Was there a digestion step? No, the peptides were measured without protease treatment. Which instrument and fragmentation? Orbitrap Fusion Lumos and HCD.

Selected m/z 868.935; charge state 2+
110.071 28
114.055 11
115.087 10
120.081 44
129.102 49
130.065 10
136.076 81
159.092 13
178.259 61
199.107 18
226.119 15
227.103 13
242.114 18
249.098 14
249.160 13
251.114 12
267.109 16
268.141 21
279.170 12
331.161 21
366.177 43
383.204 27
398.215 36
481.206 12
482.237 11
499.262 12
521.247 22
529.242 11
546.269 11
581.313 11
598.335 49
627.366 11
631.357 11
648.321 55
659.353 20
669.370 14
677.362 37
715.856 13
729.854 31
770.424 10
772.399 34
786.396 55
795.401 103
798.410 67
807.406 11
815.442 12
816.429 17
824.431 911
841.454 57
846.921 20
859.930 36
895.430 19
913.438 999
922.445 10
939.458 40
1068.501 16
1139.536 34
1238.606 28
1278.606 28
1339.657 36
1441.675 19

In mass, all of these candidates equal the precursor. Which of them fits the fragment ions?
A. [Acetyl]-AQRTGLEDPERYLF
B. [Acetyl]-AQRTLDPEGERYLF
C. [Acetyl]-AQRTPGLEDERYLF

Option A, [Acetyl]-AQRTGLEDPERYLF.

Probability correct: 99%
Interpreted peaks: b1 at 114.055, imm. F at 120.081, imm. Y at 136.076, internal PE-CO at 199.107, internal PE at 227.103, b2 at 242.114, y2 at 279.170, internal PER at 383.204, b3 at 398.215, b4-NH3 at 482.237, b4 at 499.262, internal PERY at 546.269, y4-NH3 at 581.313, y4 at 598.335, b11++ at 648.321, internal PERYL at 659.353, b6 at 669.370, b12++ at 729.854, b13++ at 786.396, b7 at 798.410, y6-NH3 at 807.406, y6 at 824.431, parent-H2O++ at 859.930, b8-H2O at 895.430, b8 at 913.438, y7 at 939.458, y8 at 1068.501, b10 at 1139.536, y10 at 1238.606, b11-NH3 at 1278.606, y11 at 1339.657, b12-NH3 at 1441.675